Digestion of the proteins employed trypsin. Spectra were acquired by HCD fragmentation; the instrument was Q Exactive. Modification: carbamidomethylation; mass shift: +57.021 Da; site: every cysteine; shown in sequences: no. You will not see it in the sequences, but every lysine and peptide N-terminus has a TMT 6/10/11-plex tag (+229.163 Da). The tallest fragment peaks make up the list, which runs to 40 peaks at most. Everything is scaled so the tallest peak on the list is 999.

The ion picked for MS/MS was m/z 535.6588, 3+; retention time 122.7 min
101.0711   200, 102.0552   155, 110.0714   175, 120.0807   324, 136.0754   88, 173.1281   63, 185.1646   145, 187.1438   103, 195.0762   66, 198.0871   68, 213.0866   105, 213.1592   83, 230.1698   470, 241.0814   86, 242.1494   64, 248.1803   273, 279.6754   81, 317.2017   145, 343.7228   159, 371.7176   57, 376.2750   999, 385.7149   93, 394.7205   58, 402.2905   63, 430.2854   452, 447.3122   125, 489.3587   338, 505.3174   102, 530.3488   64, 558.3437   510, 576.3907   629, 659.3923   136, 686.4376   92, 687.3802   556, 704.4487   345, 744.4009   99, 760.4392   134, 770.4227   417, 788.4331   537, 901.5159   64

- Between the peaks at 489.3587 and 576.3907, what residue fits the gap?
  Here the gap is 87.0320, a match for serine (S) with its residue mass of 87.0320.

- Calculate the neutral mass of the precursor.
  1603.955 Da; that is (m/z − 1.00728) times 3.

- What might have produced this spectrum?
  SLQETIQSLK - 99%

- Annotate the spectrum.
  376.2750,y1+
489.3587,y2+
576.3907,y3+
704.4487,y4+
317.2017,b1+
430.2854,b2+
558.3437,b3+
687.3802,b4+
788.4331,b5+
901.5159,b6+
686.4376,y4-H2O+
343.7228,y4-H2O++
770.4227,b5-H2O+
402.2905,a2+
530.3488,a3+
659.3923,a4+
760.4392,a5+
242.1494,int LQ
101.0711,Imm-Q
102.0552,Imm-E
230.1698,intact tag

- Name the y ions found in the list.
  y1, y2, y3 and y4.